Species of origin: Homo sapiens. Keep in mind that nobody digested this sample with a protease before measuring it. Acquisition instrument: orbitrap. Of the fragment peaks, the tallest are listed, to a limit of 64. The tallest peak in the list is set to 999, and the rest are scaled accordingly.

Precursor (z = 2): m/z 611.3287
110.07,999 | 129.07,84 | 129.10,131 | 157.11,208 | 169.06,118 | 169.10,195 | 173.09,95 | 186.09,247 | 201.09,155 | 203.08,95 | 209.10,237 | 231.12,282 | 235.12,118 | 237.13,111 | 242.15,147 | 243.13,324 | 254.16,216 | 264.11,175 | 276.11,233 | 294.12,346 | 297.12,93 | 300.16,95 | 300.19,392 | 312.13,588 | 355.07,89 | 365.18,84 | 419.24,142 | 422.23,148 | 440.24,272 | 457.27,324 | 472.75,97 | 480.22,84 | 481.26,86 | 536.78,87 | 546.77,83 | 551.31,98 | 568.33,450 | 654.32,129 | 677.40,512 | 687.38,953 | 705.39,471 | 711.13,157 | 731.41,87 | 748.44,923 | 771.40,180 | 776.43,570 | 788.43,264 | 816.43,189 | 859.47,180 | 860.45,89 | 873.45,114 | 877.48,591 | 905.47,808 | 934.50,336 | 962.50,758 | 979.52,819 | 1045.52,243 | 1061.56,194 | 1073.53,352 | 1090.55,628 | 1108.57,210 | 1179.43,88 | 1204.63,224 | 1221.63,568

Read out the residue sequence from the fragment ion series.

With m/z 611.3287 and charge 2+, the precursor has a neutral mass of 1220.643 Da.

b-ion series, N-terminus onward, starting at 1.007 (a proton):
b2 254.16: +253.15 = a gap that may be P + R (this step gives no order)
b3 440.24: +186.08 = W
b4 568.33: +128.09 = K
b5 705.39: +137.06 = H
b6 776.43: +71.04 = A
b7 905.47: +129.04 = E
b8 962.50: +57.03 = G
b9 1090.55: +128.05 = Q
Subtracting water and the last b ion from MH+: 113.09 = L/I

Partial sequence: <gap 253.15>WKHAEGQL. I and L are not distinguished.

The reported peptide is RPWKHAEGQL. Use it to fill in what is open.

Gap 253.15 -> RP (253.154)
The peptide's calculated mass is 1220.641 Da.

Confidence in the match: secure
Fragment ions: [(110.07, "Imm-H"), (173.09, "AE-CO internal"), (186.09, "GQ internal"), (201.09, "AE internal"), (209.10, "HA internal"), (237.13, "b2-NH3+"), (242.15, "y2-H2O+"), (243.13, "y2-NH3+"), (254.16, "b2+"), (300.16, "y3-NH3+"), (422.23, "b3-H2O+"), (440.24, "b3+"), (472.75, "b8-H2O++"), (536.78, "b9-H2O++"), (551.31, "b4-NH3+"), (568.33, "b4+"), (654.32, "y6+"), (677.40, "a5+"), (687.38, "b5-H2O+"), (705.39, "b5+"), (748.44, "a6+"), (776.43, "b6+"), (877.48, "a7+"), (905.47, "b7+"), (934.50, "a8+"), (962.50, "b8+"), (1073.53, "b9-NH3+"), (1090.55, "b9+")]